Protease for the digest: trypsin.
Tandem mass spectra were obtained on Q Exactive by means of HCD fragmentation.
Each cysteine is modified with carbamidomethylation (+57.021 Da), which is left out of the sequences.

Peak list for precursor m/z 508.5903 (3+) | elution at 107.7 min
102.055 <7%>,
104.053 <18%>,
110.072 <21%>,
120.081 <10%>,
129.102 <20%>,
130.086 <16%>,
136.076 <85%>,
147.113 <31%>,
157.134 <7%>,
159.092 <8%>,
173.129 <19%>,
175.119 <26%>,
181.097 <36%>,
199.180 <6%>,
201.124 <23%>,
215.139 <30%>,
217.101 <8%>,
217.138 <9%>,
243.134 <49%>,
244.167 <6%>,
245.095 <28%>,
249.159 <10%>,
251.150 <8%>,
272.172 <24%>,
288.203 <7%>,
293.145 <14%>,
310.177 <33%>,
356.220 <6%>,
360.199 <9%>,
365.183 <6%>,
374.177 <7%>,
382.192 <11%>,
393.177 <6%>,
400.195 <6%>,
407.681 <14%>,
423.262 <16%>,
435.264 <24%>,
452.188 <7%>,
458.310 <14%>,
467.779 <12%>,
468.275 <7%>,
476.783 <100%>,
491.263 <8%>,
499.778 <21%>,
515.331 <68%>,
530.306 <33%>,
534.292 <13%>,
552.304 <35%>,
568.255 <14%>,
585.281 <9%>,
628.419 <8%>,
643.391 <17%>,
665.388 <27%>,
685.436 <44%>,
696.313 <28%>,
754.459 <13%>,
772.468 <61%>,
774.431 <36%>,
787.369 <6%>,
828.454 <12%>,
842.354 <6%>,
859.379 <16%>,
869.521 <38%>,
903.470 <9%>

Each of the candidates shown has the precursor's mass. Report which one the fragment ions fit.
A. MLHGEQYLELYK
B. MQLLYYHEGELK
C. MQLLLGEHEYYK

Candidate A: MLHGEQYLELYK. Counting the matched b and y ions gives 10 for A, 2 for B and 2 for C.

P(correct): 99%
Marked peaks: 102.055 is immonium E; 104.053 is immonium M; 110.072 is immonium H; 129.102 is y1-18; 130.086 is y1-17; 136.076 is immonium Y; 147.113 is y1; 217.138 is a2; 310.177 is y2; 356.220 is internal LEL; 382.192 is b3; 423.262 is y3; 452.188 is internal HGEQ; 534.292 is y4-18; 552.304 is y4; 568.255 is b5; 665.388 is y5; 696.313 is b6; 828.454 is y6; 842.354 is b7-17; 859.379 is b7